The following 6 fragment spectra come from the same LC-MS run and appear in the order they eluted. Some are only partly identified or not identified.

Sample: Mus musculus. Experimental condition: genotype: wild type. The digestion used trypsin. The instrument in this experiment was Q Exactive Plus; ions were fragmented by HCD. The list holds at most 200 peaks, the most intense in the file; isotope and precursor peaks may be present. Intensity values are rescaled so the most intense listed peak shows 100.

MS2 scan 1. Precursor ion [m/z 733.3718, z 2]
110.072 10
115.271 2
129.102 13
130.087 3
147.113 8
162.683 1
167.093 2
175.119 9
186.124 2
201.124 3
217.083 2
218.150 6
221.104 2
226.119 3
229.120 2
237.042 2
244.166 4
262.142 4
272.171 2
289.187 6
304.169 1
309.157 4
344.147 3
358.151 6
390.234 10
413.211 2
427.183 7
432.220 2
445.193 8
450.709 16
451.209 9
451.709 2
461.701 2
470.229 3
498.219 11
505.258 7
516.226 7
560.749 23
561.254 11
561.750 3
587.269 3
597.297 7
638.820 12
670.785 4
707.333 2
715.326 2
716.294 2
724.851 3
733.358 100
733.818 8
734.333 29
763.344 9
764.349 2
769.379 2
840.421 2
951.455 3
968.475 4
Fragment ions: no assignments
Leading candidate: no confident match

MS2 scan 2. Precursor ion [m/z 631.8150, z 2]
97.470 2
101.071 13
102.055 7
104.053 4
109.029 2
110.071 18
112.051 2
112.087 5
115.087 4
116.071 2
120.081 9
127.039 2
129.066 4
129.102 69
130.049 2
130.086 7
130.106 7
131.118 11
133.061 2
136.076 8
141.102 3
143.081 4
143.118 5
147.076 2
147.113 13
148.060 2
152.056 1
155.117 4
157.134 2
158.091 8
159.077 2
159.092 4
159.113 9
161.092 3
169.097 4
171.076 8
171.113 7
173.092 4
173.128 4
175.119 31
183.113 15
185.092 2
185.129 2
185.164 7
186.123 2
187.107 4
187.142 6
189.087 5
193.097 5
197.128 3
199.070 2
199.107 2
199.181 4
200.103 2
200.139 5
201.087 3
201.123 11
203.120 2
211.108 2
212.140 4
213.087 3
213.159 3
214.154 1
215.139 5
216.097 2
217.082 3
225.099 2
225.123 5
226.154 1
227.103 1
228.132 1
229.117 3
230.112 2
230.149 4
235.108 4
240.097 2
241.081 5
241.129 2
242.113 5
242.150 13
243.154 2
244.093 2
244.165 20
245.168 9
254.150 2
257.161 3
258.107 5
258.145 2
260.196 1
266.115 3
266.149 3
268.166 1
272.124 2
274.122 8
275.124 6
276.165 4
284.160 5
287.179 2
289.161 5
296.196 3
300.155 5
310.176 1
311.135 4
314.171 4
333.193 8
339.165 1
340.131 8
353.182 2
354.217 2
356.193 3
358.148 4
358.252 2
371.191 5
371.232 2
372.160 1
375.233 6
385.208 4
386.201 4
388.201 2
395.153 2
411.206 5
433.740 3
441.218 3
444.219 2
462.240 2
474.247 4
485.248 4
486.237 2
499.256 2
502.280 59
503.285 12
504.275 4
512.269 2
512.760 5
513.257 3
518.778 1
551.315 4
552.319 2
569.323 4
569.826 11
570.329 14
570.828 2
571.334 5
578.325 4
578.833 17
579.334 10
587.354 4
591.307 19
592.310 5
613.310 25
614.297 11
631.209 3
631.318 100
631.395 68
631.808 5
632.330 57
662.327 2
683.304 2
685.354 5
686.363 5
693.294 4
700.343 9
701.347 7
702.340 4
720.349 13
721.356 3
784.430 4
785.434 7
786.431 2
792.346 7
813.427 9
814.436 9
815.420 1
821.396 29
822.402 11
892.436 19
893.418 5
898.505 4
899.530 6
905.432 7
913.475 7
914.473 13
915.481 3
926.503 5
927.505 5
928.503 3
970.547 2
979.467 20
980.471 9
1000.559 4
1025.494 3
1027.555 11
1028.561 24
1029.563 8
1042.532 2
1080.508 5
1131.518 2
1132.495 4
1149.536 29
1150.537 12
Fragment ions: no assignments
Leading candidate: no peptide assigned

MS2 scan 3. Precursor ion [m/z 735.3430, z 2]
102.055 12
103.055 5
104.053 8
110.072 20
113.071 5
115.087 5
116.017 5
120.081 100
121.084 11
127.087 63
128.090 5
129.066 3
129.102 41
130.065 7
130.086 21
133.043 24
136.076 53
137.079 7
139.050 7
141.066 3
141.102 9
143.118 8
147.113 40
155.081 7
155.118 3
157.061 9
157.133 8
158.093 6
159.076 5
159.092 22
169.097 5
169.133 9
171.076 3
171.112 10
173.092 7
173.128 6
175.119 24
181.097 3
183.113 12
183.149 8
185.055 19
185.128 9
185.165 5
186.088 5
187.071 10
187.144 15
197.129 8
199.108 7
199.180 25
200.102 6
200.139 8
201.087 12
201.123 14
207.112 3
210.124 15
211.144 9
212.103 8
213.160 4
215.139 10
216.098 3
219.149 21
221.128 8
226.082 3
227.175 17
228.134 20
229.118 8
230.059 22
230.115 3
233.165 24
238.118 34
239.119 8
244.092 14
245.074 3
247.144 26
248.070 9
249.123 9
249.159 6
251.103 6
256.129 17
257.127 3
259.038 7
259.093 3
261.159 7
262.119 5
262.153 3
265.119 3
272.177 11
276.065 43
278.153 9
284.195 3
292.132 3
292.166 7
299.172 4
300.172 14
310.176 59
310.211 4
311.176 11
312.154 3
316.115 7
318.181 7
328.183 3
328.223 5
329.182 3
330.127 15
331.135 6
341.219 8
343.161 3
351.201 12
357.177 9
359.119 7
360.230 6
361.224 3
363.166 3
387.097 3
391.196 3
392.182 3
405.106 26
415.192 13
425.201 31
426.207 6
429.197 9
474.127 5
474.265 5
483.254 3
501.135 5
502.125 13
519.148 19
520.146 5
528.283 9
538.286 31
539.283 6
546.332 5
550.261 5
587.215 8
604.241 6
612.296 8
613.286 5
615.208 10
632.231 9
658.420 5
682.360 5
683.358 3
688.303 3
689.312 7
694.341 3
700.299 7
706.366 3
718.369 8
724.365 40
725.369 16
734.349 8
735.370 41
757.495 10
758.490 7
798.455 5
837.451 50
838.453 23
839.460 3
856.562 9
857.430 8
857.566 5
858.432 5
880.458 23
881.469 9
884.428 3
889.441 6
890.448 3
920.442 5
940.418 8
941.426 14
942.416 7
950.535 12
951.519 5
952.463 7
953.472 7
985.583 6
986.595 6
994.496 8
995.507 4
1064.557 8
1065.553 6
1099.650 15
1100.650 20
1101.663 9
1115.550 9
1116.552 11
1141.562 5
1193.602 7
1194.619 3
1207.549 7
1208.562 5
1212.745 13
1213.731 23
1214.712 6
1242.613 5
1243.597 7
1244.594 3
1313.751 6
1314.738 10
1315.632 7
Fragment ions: no assignments
Leading candidate: no confident match

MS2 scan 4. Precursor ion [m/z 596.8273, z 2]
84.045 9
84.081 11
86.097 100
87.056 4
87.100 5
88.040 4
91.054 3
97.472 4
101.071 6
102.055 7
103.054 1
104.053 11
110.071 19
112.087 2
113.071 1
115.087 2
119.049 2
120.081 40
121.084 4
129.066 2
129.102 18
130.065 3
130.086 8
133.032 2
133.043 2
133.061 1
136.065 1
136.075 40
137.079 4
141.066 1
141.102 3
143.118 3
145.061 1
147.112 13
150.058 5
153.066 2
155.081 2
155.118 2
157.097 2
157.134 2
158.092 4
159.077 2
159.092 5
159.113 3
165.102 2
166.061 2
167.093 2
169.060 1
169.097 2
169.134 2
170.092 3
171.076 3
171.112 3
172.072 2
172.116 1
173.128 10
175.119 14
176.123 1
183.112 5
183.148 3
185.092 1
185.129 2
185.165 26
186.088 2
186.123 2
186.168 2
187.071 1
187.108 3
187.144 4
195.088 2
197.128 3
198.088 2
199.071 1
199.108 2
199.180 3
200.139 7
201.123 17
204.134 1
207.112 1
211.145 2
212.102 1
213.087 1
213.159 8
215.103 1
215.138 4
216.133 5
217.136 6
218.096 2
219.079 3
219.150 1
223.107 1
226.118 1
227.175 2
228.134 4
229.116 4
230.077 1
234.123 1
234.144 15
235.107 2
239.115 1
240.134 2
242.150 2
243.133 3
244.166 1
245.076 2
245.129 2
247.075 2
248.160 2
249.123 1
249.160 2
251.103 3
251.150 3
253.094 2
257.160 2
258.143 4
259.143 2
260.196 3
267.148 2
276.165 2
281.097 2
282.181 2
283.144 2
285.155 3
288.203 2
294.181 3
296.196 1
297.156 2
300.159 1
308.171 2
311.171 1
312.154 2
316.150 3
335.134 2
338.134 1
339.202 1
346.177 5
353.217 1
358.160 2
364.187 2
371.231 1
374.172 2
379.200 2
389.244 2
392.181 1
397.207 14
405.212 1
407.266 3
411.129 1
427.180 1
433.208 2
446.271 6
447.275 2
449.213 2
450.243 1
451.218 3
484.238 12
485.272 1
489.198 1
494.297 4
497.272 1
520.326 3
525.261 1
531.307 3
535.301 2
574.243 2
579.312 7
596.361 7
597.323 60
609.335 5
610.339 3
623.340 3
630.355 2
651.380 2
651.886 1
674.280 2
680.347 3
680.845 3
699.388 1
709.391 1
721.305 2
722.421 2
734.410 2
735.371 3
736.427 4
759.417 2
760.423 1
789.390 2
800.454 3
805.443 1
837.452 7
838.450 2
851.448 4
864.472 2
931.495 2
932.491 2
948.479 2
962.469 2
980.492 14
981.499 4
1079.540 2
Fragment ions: no assignments
Leading candidate: unidentified

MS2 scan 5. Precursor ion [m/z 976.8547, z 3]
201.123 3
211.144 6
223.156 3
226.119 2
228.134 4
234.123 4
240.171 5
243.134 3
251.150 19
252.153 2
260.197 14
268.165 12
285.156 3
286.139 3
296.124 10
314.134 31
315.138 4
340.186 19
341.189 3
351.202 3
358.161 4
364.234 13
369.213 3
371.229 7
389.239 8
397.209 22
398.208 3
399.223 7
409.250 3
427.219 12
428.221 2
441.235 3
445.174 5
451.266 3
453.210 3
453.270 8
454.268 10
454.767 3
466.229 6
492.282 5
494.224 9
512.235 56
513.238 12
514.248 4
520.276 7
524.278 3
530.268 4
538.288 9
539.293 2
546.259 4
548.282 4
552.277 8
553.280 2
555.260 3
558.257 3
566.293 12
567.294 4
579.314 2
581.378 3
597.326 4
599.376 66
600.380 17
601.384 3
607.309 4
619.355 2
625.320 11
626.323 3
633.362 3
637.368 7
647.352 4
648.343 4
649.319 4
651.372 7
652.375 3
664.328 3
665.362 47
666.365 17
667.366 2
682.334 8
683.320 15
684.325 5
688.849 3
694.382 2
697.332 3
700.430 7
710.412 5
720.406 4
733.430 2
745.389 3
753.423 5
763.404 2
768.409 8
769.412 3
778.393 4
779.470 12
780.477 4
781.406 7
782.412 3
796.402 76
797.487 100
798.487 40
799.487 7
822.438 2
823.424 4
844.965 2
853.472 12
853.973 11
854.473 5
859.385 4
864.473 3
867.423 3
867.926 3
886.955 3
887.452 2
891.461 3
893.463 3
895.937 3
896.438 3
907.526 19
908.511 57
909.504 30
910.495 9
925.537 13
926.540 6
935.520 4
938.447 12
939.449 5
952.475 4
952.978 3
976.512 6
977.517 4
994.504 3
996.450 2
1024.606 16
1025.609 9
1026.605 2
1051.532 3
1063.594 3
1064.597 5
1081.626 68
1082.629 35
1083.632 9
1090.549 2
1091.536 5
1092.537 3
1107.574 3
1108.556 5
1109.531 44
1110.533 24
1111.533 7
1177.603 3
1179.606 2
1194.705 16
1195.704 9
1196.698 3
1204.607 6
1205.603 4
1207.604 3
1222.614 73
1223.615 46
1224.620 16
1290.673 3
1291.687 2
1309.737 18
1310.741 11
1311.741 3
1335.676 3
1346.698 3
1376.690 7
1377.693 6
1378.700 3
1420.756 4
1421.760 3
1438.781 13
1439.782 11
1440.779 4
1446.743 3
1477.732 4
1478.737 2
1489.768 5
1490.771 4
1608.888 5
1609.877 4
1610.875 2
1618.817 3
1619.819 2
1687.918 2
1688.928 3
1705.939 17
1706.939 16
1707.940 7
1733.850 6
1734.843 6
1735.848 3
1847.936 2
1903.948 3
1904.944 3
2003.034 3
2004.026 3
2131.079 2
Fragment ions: no assignments
Leading candidate: no confident match

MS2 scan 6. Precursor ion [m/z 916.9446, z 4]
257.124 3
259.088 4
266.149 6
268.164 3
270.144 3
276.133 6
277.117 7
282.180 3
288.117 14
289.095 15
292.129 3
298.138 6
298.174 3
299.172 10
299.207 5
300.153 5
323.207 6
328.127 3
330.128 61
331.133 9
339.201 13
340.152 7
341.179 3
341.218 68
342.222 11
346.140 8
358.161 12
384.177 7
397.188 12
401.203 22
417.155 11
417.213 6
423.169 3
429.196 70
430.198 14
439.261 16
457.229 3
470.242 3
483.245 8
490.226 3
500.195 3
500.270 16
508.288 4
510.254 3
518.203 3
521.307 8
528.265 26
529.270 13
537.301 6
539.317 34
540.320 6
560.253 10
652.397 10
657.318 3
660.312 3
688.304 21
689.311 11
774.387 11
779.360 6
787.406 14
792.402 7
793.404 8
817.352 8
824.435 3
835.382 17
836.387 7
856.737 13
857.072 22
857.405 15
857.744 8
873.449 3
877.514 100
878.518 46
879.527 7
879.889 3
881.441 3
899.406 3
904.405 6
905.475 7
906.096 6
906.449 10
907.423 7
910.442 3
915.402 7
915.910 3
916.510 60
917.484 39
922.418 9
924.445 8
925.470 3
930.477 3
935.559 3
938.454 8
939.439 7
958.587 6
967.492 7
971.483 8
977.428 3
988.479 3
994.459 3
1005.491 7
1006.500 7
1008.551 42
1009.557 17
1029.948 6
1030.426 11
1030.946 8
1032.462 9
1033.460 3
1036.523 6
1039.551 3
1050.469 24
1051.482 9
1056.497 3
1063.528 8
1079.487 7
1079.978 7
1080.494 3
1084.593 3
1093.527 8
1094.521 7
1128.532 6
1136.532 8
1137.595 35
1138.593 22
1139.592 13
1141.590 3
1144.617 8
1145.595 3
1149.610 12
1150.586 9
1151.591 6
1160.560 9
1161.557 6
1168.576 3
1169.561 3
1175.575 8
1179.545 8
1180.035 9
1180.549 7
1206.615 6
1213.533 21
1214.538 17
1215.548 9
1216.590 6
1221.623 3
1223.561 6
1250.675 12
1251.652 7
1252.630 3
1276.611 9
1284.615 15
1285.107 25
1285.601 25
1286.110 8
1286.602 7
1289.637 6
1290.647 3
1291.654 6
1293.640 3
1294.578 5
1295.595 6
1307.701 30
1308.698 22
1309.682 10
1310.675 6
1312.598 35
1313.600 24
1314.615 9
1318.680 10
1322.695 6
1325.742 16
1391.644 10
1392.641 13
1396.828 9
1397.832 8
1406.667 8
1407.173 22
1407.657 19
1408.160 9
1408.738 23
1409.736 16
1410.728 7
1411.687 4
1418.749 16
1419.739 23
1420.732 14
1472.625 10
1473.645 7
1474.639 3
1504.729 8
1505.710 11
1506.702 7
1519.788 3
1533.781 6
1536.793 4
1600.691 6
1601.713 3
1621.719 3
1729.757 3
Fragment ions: no assignments
Leading candidate: unknown